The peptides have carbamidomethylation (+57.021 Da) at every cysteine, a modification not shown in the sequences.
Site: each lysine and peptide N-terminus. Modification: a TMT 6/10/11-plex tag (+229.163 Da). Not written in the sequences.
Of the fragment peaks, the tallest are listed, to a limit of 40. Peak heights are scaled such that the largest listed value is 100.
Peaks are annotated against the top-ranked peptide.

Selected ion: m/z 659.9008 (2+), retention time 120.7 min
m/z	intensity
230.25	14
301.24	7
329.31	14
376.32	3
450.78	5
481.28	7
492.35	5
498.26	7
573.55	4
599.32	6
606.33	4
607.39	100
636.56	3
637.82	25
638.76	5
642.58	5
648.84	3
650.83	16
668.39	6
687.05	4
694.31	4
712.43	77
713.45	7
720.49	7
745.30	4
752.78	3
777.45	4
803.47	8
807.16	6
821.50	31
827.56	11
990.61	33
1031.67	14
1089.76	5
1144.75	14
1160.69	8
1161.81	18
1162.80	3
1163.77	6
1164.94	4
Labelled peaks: 498.26 is y4, 599.32 is y5 +T, 712.43 is y6 +L, 827.56 is y7 +D, 990.61 is y8 +Y, 329.31 is b1 +V, 492.35 is b2 +Y, 607.39 is b3 +D, 720.49 is b4 +L, 821.50 is b5 +T, 1031.67 is b7 +PL, 1144.75 is b8 +I, 481.28 is y4-NH3, 803.47 is b5-H2O, 301.24 is a1, 650.83 is p-H2O++, 713.45 is y6 isotope
Possible peptides:
1) VYDLTPLIR (confident, 99%)
PTMs: only the fixed ones
Chemical formula: C59[13C]4H104N13[15N]O16
Theoretical neutral mass: 1317.7859 Da
Error: +0.8 ppm
Intensity explained: 71%
Taxon: Paratrimastix pyriformis
Measured neutral mass: 1317.787 Da

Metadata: The specimen is from Paratrimastix pyriformis. Experimental condition: material: cells; tmt channels: differential centrifugation subcellular fractions (LOPIT). Enzyme: trypsin. The fragmentation method was CID, and the measurements were made on Orbitrap Fusion. The fragment scans are low resolution (about ±0.5 m/z).